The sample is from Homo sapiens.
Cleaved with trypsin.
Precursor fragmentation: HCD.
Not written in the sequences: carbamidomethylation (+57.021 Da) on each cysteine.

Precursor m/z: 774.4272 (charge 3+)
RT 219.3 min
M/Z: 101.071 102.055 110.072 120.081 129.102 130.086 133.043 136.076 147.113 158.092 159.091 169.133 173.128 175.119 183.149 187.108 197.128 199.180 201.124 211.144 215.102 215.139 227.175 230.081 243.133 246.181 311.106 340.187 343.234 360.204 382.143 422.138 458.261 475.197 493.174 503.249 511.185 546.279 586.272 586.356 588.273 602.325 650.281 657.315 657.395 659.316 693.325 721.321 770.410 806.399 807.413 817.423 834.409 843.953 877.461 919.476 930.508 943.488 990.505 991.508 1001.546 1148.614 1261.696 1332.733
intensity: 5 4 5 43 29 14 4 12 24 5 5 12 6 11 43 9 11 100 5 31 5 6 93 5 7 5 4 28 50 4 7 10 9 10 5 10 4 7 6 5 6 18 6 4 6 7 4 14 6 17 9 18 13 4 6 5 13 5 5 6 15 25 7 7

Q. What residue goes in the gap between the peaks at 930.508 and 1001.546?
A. The distance between the peaks is 71.038, which fits the residue mass of alanine (A), 71.037.

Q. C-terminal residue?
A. That is lysine (K).

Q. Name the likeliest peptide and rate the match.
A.
- LLLPLEYM(ox)AIFALCAKDPVK 99%

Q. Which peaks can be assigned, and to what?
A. 199.180 is a2, 227.175 is b2, 343.234 is y3, 120.081 is immonium F, 183.149 is internal-LP-CO, 211.144 is internal-LP, 129.102 is y1-H2O, 340.187 is internal-PLE, 1148.614 is y10, 147.113 is y1, 817.423 is y7, 1001.546 is y9, 721.321 is internal-PLEYM(ox)A, 130.086 is y1-NH3, 930.508 is y8, 169.133 is internal-PV-CO, 136.076 is immonium Y, 197.128 is internal-PV, 503.249 is internal-PLEY, 475.197 is internal-CAKD, 458.261 is y4, 1332.733 is y12, 1261.696 is y11, 382.143 is internal-YM(ox)A, 243.133 is internal-LE, 215.139 is internal-LE-CO, 650.281 is internal-PLEYM(ox), 657.395 is y6, 991.508 is y17²⁺, 246.181 is y2, 586.356 is y5, 311.106 is internal-YM(ox), 133.043 is immonium C(cam), 102.055 is immonium E, 511.185 is internal-EYM(ox)A